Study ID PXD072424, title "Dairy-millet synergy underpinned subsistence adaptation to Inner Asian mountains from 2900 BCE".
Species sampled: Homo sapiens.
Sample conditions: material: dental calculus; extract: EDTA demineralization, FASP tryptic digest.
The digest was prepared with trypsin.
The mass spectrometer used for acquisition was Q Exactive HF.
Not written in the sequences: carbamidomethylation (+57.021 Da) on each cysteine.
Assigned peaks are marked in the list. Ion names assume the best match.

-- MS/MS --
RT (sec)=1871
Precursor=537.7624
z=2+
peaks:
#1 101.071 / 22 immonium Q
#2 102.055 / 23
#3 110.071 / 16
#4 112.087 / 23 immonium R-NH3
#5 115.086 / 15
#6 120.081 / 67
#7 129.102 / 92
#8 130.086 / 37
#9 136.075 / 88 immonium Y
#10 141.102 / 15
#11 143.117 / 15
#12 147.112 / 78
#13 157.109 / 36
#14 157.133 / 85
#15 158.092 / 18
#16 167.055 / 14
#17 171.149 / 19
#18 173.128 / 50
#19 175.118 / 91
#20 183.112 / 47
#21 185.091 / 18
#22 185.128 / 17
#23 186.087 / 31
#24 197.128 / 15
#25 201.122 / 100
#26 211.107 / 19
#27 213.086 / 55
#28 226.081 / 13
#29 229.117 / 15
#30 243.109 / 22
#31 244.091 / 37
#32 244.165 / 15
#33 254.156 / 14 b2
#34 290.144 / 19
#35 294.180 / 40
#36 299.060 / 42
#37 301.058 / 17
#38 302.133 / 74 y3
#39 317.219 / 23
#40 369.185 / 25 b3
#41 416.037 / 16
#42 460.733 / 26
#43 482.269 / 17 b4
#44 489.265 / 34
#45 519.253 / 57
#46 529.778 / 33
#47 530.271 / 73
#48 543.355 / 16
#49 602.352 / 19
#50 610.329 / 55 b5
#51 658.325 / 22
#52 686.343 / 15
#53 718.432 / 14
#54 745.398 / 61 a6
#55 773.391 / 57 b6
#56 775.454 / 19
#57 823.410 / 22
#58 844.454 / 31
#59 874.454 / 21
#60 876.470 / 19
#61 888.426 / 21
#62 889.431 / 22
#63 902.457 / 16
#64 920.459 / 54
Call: RPDIQYPDA (confidence 65%)